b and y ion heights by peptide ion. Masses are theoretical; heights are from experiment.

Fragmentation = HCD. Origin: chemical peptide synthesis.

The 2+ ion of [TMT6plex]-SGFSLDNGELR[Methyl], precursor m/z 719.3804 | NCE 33
189.135 83 y1
302.219 100 y2
317.202 22 b1
374.224 11 b2
488.283 4 y4
521.292 19 b3
602.326 89 y5
608.324 23 b4
717.353 7 y6
721.408 16 b5
836.435 72 b6
917.469 13 y8
950.478 10 b7
1007.500 7 b8
1121.559 15 y10
1136.542 70 b9
1249.626 18 b10

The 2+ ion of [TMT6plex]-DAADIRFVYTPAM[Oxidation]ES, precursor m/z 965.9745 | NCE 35
235.092 1 y2
345.197 26 b1
382.128 6 y3
416.234 10 b2
453.165 1 y4
487.271 9 b3
509.780 3 b7++
550.218 13 y5
559.314 7 b8++
602.298 100 b4
640.845 10 b9++
651.265 2 y6
691.369 16 b10++
715.382 5 b5
739.896 7 b11++
775.414 31 b12++
848.932 5 b13++
871.484 2 b6
913.453 4 b14++
1018.552 1 b7
1117.620 3 b8
1280.684 3 b9
1329.651 5 y11
1381.731 7 b10

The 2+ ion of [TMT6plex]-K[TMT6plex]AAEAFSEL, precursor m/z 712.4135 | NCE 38
132.102 5 y1
261.145 2 y2
348.177 3 y3
429.776 85 b4++
465.295 100 b5++
538.829 71 b6++
582.345 57 b7++
587.428 10 b1
646.866 41 b8++
658.465 5 b2
729.502 6 b3
858.545 18 b4
929.582 17 b5
1076.651 8 b6
1163.682 3 b7
1292.725 1 b8

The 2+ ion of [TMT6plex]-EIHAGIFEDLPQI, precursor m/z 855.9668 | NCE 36
260.160 9 y2
357.213 60 y3
359.213 8 b1
425.753 25 b6++
470.297 2 y4
472.297 13 b2
499.287 9 b7++
563.808 12 b8++
609.356 24 b3
621.322 100 b9++
677.864 8 b10++
680.393 17 b4
726.390 2 b11++
737.414 15 b5
850.498 17 b6
997.567 5 b7
1126.609 4 b8
1241.636 32 b9
1354.720 8 b10

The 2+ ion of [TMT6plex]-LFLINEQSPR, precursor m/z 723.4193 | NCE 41
175.119 78 y1
272.172 42 y2
343.254 87 b1
359.204 12 y3
487.262 38 y4
490.323 88 b2
603.407 100 b3
616.305 9 y5
716.491 40 b4
730.348 18 y6
830.534 30 b5
843.432 21 y7
956.516 23 y8
959.576 18 b6
1087.635 4 b7
1103.584 37 y9
1174.667 3 b8

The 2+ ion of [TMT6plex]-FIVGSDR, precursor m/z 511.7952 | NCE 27
175.119 100 y1
290.146 2 y2
377.239 14 b1
434.199 5 y4
490.323 13 b2
533.268 7 y5
589.391 10 b3
733.445 3 b5
848.472 27 b6

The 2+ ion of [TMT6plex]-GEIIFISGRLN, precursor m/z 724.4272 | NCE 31
133.061 6 y1
246.145 12 y2
287.192 11 b1
402.246 1 y3
416.234 44 b2
459.267 6 y4
529.318 30 b3
546.299 12 y5
601.858 100 b9++
642.402 41 b4
658.400 48 b10++
659.383 12 y6
789.471 31 b5
806.452 16 y7
902.555 18 b6
919.536 13 y8
989.587 5 b7
1032.620 9 y9
1046.608 2 b8
1161.663 2 y10